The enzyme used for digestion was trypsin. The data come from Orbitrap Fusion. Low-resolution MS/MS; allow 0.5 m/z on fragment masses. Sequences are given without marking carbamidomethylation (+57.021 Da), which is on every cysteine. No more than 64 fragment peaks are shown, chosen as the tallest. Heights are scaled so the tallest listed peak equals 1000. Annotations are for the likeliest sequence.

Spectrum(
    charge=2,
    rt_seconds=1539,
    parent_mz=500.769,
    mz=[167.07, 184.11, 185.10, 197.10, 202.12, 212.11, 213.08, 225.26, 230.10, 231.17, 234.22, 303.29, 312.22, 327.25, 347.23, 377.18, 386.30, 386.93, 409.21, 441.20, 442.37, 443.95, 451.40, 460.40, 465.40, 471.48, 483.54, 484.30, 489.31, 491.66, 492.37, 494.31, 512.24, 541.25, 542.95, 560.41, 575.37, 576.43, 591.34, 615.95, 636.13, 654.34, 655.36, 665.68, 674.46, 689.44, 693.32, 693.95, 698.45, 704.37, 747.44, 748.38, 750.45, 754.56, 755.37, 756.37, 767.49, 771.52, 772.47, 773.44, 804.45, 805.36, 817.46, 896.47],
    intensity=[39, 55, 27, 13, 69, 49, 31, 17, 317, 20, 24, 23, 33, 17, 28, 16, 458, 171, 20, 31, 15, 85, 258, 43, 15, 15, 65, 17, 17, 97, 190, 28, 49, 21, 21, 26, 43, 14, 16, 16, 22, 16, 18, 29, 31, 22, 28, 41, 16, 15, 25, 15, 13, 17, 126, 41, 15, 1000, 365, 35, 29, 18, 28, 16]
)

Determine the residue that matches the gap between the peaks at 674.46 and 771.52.
The observed gap, 97.06, agrees with the residue mass of proline (P), 97.05.

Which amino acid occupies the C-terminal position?
Lysine (K)

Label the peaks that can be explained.
234.22 [y2 +SK], 347.23 [y3 +L], 460.40 [y4 +I], 575.37 [y5 +D], 674.46 [y6 +V], 771.52 [y7 +P], 386.30 [y7^2], 443.95 [y8^2 +D], 230.10 [b2 +ND], 541.25 [b5 +PVD], 212.11 [b2-H2O], 409.21 [b4-NH3], 202.12 [a2], 491.66 [p-H2O^2], 576.43 [y5 isotope], 772.47 [y7 isotope]

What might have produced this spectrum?
#1 NDPVDILSK: 99%